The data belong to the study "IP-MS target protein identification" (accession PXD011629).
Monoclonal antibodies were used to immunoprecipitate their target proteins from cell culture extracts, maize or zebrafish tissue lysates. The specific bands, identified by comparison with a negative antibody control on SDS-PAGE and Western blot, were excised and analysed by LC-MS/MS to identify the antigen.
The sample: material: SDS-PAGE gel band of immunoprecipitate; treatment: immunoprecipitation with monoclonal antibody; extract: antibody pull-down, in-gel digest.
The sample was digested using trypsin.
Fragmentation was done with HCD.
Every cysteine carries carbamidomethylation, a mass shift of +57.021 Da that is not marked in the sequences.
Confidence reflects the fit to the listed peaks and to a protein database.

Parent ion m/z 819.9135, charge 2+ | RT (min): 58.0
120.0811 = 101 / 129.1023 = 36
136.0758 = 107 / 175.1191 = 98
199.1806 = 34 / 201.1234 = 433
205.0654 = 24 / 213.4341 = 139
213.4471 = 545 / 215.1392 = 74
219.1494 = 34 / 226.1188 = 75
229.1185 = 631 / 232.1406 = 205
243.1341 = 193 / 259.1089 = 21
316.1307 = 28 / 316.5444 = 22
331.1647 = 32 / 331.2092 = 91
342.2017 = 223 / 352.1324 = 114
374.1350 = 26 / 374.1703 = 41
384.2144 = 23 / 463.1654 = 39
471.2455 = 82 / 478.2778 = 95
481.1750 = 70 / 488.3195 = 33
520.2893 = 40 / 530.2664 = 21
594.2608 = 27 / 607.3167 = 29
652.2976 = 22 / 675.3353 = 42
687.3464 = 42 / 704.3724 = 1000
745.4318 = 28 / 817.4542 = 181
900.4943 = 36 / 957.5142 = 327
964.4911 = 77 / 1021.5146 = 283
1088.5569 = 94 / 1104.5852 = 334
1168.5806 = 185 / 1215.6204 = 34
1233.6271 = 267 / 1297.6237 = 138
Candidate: DLIEFGM(+15.99)IPEFVGR (prob. 99%)
Mods: oxidation on M7
Mass error: +0.1 ppm
Intensity explained: 79%
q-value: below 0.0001
Neutral mass: 1637.812 Da
Residues the ladder does not order: D1-L2
Assignments:
Imm-F 120.0811
y1 175.1191
a2 201.1234
internal GM(+15.99) 205.0654
internal IE-CO 215.1392
b2 229.1185
y2 232.1406
internal IE 243.1341
y3 331.2092
b3 342.2017
internal FGM(+15.99) 352.1324
internal PEF 374.1703
b4 471.2455
y4 478.2778
internal EFGM(+15.99) 481.1750
y5 607.3167
b6 675.3353
y6-NH3 687.3464
y6 704.3724
y7 817.4542
y8-CH4SO 900.4943
y9-CH4SO 957.5142
y8 964.4911
y9 1021.5146
y10-CH4SO 1104.5852
y10 1168.5806
y11-CH4SO 1233.6271
y11 1297.6237